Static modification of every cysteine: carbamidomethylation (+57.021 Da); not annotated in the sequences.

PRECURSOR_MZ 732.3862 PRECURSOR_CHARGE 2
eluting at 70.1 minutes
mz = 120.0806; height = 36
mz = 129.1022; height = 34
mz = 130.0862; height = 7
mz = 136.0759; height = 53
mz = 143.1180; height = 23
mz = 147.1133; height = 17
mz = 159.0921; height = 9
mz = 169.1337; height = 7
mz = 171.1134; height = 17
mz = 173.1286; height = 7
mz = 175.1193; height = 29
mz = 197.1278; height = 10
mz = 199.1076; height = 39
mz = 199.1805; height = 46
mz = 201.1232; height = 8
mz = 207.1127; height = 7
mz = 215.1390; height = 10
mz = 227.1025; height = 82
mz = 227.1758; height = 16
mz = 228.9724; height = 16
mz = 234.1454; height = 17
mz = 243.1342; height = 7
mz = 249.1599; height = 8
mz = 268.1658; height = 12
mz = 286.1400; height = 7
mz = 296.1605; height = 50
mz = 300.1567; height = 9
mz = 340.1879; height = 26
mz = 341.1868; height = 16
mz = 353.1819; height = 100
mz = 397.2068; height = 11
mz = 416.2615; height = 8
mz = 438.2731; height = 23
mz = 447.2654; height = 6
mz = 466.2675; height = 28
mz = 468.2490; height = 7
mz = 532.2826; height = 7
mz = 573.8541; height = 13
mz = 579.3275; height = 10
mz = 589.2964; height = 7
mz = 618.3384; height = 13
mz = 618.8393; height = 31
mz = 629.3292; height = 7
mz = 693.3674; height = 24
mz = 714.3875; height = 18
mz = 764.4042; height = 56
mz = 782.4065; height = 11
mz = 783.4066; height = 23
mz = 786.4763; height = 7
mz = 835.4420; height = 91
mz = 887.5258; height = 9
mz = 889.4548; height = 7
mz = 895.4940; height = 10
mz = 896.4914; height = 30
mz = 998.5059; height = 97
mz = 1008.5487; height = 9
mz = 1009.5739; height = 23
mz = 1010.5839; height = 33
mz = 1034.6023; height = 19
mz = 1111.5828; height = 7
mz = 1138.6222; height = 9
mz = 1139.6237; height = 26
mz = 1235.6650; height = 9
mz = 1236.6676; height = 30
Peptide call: (pyro)-QALGLYAANYQLR
Confidence in the match: 50%
Next best: (pyro)-QALGLYAANYQIR (50%)
Observed mass: 1462.758 Da
Fragment matches (best match): 136.0759 imm. Y, 175.1193 y1, 268.1658 a3, 296.1605 b3, 353.1819 b4, 416.2615 y3, 438.2731 a5, 466.2675 b5, 579.3275 y4, 629.3292 b6, 693.3674 y5, 764.4042 y6, 835.4420 y7, 998.5059 y8, 1111.5828 y9

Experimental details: Digest: trypsin. For these measurements the instrument was Orbitrap Exploris 480 and fragmentation was done by HCD.